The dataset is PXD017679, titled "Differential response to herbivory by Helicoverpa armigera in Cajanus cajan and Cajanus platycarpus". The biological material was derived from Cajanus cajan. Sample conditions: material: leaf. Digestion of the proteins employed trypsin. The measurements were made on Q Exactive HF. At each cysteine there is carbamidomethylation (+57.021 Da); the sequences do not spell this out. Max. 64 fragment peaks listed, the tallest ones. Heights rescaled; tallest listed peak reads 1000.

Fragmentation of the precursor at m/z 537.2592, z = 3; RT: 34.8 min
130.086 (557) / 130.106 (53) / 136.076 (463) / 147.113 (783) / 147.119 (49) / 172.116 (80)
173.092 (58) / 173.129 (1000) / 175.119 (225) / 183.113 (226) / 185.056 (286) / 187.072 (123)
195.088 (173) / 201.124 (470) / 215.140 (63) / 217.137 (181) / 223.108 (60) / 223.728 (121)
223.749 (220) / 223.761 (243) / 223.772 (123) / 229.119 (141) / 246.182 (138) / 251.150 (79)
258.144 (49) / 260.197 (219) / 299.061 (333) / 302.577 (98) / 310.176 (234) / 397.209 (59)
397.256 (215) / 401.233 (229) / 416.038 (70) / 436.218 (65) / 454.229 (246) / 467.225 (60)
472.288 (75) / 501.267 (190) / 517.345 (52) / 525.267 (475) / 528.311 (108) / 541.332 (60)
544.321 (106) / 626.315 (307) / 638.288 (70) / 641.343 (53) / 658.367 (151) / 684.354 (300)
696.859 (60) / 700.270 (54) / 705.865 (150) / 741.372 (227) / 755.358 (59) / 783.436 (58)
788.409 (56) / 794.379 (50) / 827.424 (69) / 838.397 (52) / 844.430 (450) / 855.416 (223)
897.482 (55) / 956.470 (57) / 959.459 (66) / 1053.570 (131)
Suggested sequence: MLRPADGNETAGSYK, 0.99
Mods: none
Calculated monoisotopic mass: 1608.7566 Da
Explained intensity: 41%
Cleavages seen: 10 of 14
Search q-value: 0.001
Protein match: transketolase (KK1_031309, A0A151RWZ7)
Residues: 572-586
Measured neutral mass: 1608.756 Da
Peptide ends: one end was not made by the enzyme
Residues the ladder does not order: M1-R3, P4-D6
Fragment matches:
y1-NH3 130.086
Y immonium 136.076
y1 147.113
internal-TA 173.092
internal-AD 187.072
a2 217.137
y2 310.176
y3 397.209
b3 401.233
y4-H2O 436.218
y4 454.229
y5 525.267
y6 626.315
b6 684.354
b7 741.372
y7 755.358
a8 827.424
b8-NH3 838.397
b8 855.416